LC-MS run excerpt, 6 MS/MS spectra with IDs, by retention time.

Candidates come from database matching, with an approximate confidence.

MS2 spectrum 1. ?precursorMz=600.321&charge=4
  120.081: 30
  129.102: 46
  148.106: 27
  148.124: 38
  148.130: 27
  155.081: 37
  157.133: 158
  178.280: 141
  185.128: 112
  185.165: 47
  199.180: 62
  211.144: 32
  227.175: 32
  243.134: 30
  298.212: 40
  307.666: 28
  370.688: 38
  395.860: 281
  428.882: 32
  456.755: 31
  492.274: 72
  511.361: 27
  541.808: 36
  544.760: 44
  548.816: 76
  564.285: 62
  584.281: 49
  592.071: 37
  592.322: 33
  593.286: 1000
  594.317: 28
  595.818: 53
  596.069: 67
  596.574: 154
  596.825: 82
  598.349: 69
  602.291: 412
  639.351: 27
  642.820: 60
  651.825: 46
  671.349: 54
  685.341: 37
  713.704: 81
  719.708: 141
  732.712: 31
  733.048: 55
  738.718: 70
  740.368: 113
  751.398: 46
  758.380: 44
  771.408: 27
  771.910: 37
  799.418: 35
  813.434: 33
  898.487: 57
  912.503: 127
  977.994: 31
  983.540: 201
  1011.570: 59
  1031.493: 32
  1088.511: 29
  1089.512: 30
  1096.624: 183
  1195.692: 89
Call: ALLEEEKVAIVPGSGFGSPENVR
Confidence: 90%
Next best: none found
Calculated mass: 2397.2540 Da
What each peak is:
120.081 imm(F)
155.081 int. PG
157.133 a_2
185.128 b_2
199.180 int. LL-CO
227.175 int. LL
243.134 int. LE
298.212 b_3
307.666 y_5 2+
370.688 y_7-H2O 2+
456.755 b_8 2+
492.274 b_9 2+
544.760 y_11-H2O 2+
548.816 b_10 2+
593.286 y_12-H2O 2+
595.818 prec-H2O 4+
596.069 prec-NH3 4+
598.349 b_11 2+
602.291 y_12 2+
642.820 y_13-H2O 2+
651.825 y_13 2+
685.341 b_6
738.718 y_21 3+
740.368 y_7-H2O
758.380 y_7
813.434 b_7
912.503 b_8
977.994 y_19-NH3 2+
983.540 b_9
1031.493 y_10-H2O
1088.511 y_11-H2O
1089.512 y_11-H2O isotope
1096.624 b_10
1195.692 b_11

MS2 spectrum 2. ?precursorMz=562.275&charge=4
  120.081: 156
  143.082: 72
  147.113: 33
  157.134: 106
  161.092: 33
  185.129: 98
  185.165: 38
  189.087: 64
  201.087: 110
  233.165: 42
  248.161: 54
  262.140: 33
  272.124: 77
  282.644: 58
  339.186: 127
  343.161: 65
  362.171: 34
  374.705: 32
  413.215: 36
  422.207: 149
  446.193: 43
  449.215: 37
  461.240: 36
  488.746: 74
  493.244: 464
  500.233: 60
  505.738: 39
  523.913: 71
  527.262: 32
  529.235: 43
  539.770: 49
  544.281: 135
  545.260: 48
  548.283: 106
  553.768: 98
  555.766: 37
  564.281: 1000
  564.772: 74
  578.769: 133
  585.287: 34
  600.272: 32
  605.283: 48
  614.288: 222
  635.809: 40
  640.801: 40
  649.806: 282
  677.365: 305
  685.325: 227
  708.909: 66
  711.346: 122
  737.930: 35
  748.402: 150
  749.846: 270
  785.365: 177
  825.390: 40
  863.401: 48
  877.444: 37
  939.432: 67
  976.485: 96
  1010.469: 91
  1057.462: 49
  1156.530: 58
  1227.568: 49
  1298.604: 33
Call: STEINHDM[+15.9949]LVAAAEAIAAC[+71.0371]TK
Confidence: 90%
Next best: none found
What each peak is:
143.082 int. AA
147.113 y_1
157.134 int. AI-CO
161.092 a_2
185.129 int. AI
189.087 b_2
201.087 int. AE
248.161 y_2
272.124 int. AAE
282.644 y_5 2+
339.186 y_6 2+
343.161 int. AAAE
374.705 y_7 2+
422.207 y_3
493.244 y_4
529.235 b_9 2+
545.260 b_5
564.281 y_5
578.769 b_10 2+
605.283 b_11-H2O 2+
614.288 b_11 2+
640.801 b_12-H2O 2+
649.806 b_12 2+
677.365 y_6
685.325 b_13 2+
748.402 y_7
749.846 b_14 2+
785.365 b_15 2+
877.444 y_8
1057.462 b_9
1156.530 b_10
1227.568 b_11
1298.604 b_12

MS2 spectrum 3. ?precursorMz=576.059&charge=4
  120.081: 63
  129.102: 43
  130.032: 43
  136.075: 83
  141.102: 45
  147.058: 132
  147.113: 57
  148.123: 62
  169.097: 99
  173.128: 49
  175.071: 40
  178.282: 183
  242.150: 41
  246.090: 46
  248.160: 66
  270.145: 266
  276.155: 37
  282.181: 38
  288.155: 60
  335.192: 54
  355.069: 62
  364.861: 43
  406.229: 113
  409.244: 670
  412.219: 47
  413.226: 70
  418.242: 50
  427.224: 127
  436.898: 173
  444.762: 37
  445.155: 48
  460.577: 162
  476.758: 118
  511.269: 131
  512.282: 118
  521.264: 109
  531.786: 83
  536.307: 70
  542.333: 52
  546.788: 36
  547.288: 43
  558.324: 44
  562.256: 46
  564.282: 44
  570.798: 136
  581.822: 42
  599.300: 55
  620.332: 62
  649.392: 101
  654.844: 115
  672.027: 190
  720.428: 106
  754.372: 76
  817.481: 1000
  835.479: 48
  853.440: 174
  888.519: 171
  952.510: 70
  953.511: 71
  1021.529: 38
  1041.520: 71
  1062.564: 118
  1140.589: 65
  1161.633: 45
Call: SSIPAADKAEAVVC[+71.0371]APALFLEK
Confidence: 90%
Next best: none found
What each peak is:
120.081 imm(F)
129.102 y_1-H2O
141.102 int. PA-CO
147.113 y_1
169.097 int. PA
175.071 b_2
246.090 int. C[+71.0371]A
270.145 b_3-H2O
276.155 y_2
282.181 int. IPA
288.155 b_3
409.244 y_7 2+
412.219 b_9-H2O 2+
444.762 y_8 2+
521.264 b_11 2+
531.786 y_9 2+
536.307 y_4
542.333 int. PALFL
570.798 b_12 2+
620.332 b_13 2+
649.392 y_5
672.027 y_19 3+
720.428 y_6
817.481 y_7
888.519 y_8
1041.520 b_11
1062.564 y_9
1140.589 b_12
1161.633 y_10

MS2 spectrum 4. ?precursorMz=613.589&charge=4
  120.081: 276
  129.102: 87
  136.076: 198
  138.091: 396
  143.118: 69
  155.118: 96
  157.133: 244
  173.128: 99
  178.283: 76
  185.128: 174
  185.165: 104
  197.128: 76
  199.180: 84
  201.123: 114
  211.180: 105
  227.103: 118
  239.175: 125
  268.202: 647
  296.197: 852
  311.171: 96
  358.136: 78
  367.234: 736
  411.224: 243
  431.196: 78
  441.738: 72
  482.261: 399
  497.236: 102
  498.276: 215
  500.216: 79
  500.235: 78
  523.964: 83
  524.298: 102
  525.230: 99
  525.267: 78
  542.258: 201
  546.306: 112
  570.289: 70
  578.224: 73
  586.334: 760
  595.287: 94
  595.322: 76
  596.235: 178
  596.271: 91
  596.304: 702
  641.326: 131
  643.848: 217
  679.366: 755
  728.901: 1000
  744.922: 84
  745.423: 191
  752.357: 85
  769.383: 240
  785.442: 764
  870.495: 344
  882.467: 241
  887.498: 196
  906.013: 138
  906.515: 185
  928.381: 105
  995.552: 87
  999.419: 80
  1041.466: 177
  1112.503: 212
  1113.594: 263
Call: ALGDANVAGIIVADPLIIETC[+71.0371]RR
Confidence: 90%
Next best: none found
What each peak is:
157.133 a_2
185.128 b_2
358.136 int. GDAN
523.964 y_13 3+
524.298 y_13 3+ isotope
525.230 b_6-NH3
542.258 b_6
586.334 y_9 2+
641.326 b_7
643.848 y_10 2+
679.366 y_11 2+
728.901 y_12 2+
752.357 b_9-NH3
769.383 b_9
785.442 y_13 2+
870.495 y_15 2+
882.467 b_10
906.013 y_16 2+
906.515 y_16 2+ isotope
995.552 b_11

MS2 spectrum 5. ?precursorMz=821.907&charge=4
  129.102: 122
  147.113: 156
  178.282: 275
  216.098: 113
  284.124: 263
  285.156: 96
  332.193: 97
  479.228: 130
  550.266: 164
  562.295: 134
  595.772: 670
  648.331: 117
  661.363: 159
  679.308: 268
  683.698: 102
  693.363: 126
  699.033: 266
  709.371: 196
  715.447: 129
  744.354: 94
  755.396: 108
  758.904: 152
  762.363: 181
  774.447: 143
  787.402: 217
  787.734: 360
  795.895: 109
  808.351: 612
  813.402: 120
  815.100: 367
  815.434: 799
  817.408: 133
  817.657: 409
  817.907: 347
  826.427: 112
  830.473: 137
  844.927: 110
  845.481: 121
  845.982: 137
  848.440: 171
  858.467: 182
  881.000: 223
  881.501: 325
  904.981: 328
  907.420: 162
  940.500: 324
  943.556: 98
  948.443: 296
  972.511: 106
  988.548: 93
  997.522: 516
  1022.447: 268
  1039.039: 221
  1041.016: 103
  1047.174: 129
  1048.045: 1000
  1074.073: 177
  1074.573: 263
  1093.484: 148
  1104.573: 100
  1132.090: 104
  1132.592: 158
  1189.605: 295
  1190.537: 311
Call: NEGFKELLNTLADHLLANTPADVEEAM[+15.9949]GQK
Confidence: 90%
Next best: none found
Calculated mass: 3283.6031 Da
What each peak is:
129.102 y_1-H2O
147.113 y_1
216.098 a_2
284.124 int. PAD
332.193 y_3
479.228 y_4
550.266 y_5
595.772 y_11 2+
679.308 y_6
699.033 b_19 3+
744.354 y_7-CH4SO
808.351 y_7
817.408 prec-H2O 4+
817.657 prec-NH3 4+
817.907 prec-NH3 4+ isotope
826.427 b_23 3+
848.440 b_15 2+
904.981 b_16 2+
907.420 y_8
940.500 b_17 2+
997.522 b_18 2+
1022.447 y_9
1039.039 b_19-H2O 2+
1048.045 b_19 2+
1093.484 y_10
1132.090 b_21 2+
1132.592 b_21 2+ isotope
1189.605 b_22 2+
1190.537 y_11

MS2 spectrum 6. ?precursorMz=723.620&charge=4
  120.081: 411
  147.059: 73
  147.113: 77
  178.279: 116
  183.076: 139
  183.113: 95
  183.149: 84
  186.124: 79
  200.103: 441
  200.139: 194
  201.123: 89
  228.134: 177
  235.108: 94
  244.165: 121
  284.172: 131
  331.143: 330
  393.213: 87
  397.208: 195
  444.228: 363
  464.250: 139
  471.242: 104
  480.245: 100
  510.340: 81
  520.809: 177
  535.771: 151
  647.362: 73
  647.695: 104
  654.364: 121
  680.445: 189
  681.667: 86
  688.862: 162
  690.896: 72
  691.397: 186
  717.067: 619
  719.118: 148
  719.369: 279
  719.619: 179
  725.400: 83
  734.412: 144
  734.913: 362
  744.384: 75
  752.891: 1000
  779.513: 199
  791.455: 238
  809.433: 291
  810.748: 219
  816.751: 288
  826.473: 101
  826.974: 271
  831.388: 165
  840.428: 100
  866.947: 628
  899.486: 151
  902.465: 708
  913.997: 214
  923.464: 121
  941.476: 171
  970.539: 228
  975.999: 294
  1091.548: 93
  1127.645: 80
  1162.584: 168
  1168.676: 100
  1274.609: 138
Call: AQMLPLADTFADIGATIADNFQTNKPK
Confidence: 99%
Next best: none found
Calculated mass: 2890.4535 Da
What each peak is:
120.081 imm(F)
147.113 y_1
183.076 b_2-NH3
200.103 b_2
244.165 y_2
331.143 b_3
397.208 int. PLAD
444.228 b_4
654.364 b_6
688.862 y_12 2+
719.118 prec-H2O 4+
719.369 prec-NH3 4+
719.619 prec-NH3 4+ isotope
725.400 b_7
744.384 y_14-NH3 2+
752.891 y_14 2+
809.433 y_15 2+
816.751 y_23 3+
840.428 b_8
866.947 y_16 2+
902.465 y_17 2+
923.464 b_9-H2O
941.476 b_9
975.999 y_18 2+
1091.548 y_9
1162.584 y_10
1274.609 b_12

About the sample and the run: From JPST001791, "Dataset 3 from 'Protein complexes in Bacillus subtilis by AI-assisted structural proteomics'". Sample source (organism): Bacillus subtilis subsp. subtilis str. 168. Cells crosslinked in suspension with DSSO, lysed; soluble proteome fractionated by protein SEC into pools; tryptic digestion; crosslinked peptides enriched by SCX and separated by peptide SEC; Orbitrap Fusion Lumos or Q Exactive HF LC-MS/MS. Conditions of this sample: strain: 168; material: cells, soluble proteome; treatment: in-cell crosslinking with DSSO; extract: crosslinked peptides enriched by cation exchange and size exclusion chromatography. Enzyme used for proteolysis: trypsin. MS used: Orbitrap Fusion Lumos.